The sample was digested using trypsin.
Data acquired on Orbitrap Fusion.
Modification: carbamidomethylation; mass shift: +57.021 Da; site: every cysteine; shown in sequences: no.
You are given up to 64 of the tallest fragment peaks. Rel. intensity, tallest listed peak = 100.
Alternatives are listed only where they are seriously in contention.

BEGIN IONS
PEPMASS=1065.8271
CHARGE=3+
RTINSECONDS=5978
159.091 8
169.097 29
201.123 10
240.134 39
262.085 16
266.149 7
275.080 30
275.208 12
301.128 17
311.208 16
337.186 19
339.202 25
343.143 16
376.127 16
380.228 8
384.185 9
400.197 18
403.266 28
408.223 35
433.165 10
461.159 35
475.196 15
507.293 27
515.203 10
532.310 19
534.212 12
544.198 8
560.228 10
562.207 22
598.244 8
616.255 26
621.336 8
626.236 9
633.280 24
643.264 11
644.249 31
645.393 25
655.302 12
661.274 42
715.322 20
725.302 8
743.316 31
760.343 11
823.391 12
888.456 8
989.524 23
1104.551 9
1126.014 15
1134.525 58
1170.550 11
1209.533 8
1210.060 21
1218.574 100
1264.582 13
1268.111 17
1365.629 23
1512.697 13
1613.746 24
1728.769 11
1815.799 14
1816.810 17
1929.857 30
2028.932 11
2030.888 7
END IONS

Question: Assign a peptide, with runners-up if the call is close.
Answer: VTCNWVPAPAAVNSDTFTCDTQDIEGAKK
Est. probability: 0.99

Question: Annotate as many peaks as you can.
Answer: W immonium at 159.091, internal PA at 169.097, b2 at 201.123, internal APA at 240.134, internal TC at 262.085, internal PAP at 266.149, internal CN at 275.080, y2 at 275.208, internal NW at 301.128, internal PAPA at 337.186, internal PAAV at 339.202, b3-H2O at 343.143, internal TCN at 376.127, internal NWV at 400.197, y4 at 403.266, internal PAPAA at 408.223, internal CNW at 461.159, b4 at 475.196, internal PAPAAV at 507.293, y5 at 532.310, internal CNWV at 560.228, internal TCNW at 562.207, a5 at 633.280, b5-H2O at 643.264, b5-NH3 at 644.249, y6 at 645.393, b5 at 661.274, b6-NH3 at 743.316, b6 at 760.343, y9 at 989.524, y10 at 1104.551, y21-NH3^2 at 1126.014, y21^2 at 1134.525, y23-NH3^2 at 1210.060, y23^2 at 1218.574, y11 at 1264.582, y24^2 at 1268.111, y12 at 1365.629, y13 at 1512.697, y14 at 1613.746, y15 at 1728.769, y16 at 1815.799, y16 iso1 at 1816.810, y17 at 1929.857

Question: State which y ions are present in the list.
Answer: y2, y4, y5, y6, y9, y10, y11, y12, y13, y14, y15, y16, y17, y21, y23 and y24.

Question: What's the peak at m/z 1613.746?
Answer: The peak at m/z 1613.746 is y14: the last 14 residues (TFTCDTQDIEGAKK), charge 1+.